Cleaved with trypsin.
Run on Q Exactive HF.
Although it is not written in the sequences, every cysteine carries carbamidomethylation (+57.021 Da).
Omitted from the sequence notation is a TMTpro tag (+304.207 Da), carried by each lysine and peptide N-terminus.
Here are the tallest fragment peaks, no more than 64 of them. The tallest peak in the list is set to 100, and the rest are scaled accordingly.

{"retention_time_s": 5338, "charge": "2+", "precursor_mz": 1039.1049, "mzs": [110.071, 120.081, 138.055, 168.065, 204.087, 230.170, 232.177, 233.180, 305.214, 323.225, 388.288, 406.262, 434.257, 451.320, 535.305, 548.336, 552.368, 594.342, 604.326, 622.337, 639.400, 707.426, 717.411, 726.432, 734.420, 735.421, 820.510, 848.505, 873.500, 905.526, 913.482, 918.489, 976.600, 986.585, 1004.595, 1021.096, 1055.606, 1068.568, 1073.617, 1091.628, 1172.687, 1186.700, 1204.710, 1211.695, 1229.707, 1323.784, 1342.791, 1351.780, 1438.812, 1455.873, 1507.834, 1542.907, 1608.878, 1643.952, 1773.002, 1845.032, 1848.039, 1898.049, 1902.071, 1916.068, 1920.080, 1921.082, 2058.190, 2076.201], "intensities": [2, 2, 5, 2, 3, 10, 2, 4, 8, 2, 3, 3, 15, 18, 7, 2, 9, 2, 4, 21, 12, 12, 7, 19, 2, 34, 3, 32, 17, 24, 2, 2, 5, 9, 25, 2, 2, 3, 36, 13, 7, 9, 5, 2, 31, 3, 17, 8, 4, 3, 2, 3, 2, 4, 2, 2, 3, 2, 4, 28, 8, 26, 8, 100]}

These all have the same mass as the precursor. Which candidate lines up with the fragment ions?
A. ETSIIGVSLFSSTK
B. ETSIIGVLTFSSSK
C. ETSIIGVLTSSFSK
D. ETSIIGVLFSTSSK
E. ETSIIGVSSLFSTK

Choice A, ETSIIGVSLFSSTK.

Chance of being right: 99%
What each peak is: 120.081 = Imm-F; 305.214 = cleaved tag; 406.262 = a(1); 434.257 = b(1); 451.320 = y(1); 535.305 = b(2); 552.368 = y(2); 594.342 = a(3); 604.326 = b(3)-H2O; 622.337 = b(3); 639.400 = y(3); 707.426 = a(4); 717.411 = b(4)-H2O; 726.432 = y(4); 735.421 = b(4); 820.510 = a(5); 848.505 = b(5); 873.500 = y(5); 905.526 = b(6); 976.600 = a(7); 986.585 = y(6); 1004.595 = b(7); 1055.606 = y(7)-H2O; 1073.617 = y(7); 1091.628 = b(8); 1172.687 = y(8); 1186.700 = b(9)-H2O; 1204.710 = b(9); 1211.695 = y(9)-H2O; 1229.707 = y(9); 1323.784 = a(10); 1342.791 = y(10); 1351.780 = b(10); 1438.812 = b(11); 1455.873 = y(11); 1507.834 = b(12)-H2O; 1542.907 = y(12); 1608.878 = b(13)-H2O; 1643.952 = y(13)